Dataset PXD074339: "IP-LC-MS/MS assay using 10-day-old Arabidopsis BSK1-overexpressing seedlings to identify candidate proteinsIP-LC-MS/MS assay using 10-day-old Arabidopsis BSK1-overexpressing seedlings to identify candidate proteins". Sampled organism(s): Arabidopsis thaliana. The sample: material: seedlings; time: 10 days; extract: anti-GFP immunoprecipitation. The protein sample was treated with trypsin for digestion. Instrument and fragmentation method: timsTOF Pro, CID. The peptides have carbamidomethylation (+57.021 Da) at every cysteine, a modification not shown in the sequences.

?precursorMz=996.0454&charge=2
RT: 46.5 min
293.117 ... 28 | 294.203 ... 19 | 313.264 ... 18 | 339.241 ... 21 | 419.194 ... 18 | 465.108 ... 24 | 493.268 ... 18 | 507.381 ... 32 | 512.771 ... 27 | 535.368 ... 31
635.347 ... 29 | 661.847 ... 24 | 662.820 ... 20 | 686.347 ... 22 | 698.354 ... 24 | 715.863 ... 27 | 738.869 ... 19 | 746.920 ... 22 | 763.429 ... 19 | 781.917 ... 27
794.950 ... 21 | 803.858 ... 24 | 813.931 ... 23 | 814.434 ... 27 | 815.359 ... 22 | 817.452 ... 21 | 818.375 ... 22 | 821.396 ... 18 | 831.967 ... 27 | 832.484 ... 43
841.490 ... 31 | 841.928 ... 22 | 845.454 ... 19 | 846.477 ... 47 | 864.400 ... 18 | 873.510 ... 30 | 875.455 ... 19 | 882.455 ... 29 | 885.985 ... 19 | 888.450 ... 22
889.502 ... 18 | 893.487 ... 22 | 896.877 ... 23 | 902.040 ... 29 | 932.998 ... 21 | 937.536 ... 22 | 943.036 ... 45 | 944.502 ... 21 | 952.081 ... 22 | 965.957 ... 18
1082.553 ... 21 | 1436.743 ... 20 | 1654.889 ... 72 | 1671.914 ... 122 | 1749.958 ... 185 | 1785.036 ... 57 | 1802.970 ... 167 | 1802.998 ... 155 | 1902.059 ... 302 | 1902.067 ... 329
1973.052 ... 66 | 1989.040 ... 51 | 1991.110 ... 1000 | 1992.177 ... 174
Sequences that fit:
1) KLPPVWKYESTTASTLVA, probability 90%
Monoisotopic mass: 1990.0775 Da
Backbone bonds with an ion: 7 of 17
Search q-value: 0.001
Residues the ladder does not order: K1-L2, P4-V5, W6-S10, T11-T15
Annotated peaks: 763.429 -> y8; 875.455 -> y16 2+; 339.241 -> b3; 535.368 -> b5; 845.454 -> b15 2+; 1802.970 -> b16; 1902.059 -> b17; 1671.914 -> b15-H2O; 893.487 -> b16-NH3 2+; 943.036 -> b17-NH3 2+; 1991.110 -> p